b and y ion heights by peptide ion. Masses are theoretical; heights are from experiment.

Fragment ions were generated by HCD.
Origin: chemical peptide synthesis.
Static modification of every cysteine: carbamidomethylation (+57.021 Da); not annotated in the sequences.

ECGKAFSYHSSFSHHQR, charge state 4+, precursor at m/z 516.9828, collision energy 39
985.460 (607) [y8]
968.437 (145) [y16^2+]
898.428 (325) [y7]
811.396 (285) [y6]
795.863 (122) [y13^2+]
760.345 (126) [y12^2+]
686.811 (285) [y11^2+]
664.327 (408) [y5]
643.295 (106) [y10^2+]
577.295 (329) [y4]
561.763 (327) [y9^2+]
493.234 (479) [y8^2+]
449.718 (151) [y7^2+]
440.236 (1000) [y3]
406.202 (138) [y6^2+]
374.844 (125) [y9^3+]
332.667 (98) [y5^2+]
303.178 (562) [y2]
289.151 (161) [y4^2+]
220.622 (471) [y3^2+]
175.119 (741) [y1]

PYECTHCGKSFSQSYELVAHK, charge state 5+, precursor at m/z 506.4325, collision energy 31
981.393 (86) [b16^2+]
946.499 (69) [y8]
859.467 (56) [y7]
835.340 (198) [b14^2+]
791.824 (82) [b13^2+]
788.303 (61) [b6]
727.795 (62) [b12^2+]
696.404 (316) [y6]
692.293 (58) [b17^3+]
654.598 (144) [b16^3+]
611.584 (119) [b15^3+]
557.229 (284) [b14^3+]
528.219 (99) [b13^3+]
485.532 (45) [b12^3+]
473.753 (53) [y8^2+]
454.277 (1000) [y4]
394.655 (90) [b6^2+]
390.166 (120) [b3]
355.209 (871) [y3]
284.172 (523) [y2]
261.123 (177) [b2]
227.642 (124) [y4^2+]
147.113 (216) [y1]

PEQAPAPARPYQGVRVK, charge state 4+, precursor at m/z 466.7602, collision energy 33
946.547 (20) [y8]
755.436 (29) [y14^2+]
719.917 (154) [y13^2+]
686.431 (8) [y6]
671.391 (118) [y12^2+]
635.873 (1000) [y11^2+]
594.288 (35) [b6]
589.801 (6) [b11^2+]
587.346 (105) [y10^2+]
558.372 (82) [y5]
551.828 (18) [y9^2+]
540.286 (5) [b15^3+]
523.251 (16) [b5]
508.270 (2) [b10^2+]
503.960 (5) [y14^3+]
501.351 (9) [y4]
480.281 (39) [y13^3+]
473.777 (6) [y8^2+]
459.743 (2) [b9^2+]
447.930 (3) [y12^3+]
426.198 (636) [b4]
425.251 (12) [y7^2+]
424.251 (229) [y11^3+]
402.282 (11) [y3]
355.161 (162) [b3]
279.690 (6) [y5^2+]
251.179 (2) [y4^2+]
246.181 (3) [y2]
227.103 (77) [b2]
147.113 (11) [y1]

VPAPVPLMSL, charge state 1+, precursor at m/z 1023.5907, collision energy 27
924.522 (152) [y9]
892.496 (105) [b9]
827.470 (107) [y8]
805.464 (289) [b8]
756.432 (479) [y7]
674.424 (194) [b7]
659.380 (19) [y6]
560.311 (1000) [y5]
464.287 (678) [b5]
365.218 (195) [b4]
350.174 (63) [y3]
268.166 (48) [b3]
219.134 (13) [y2]
197.128 (54) [b2]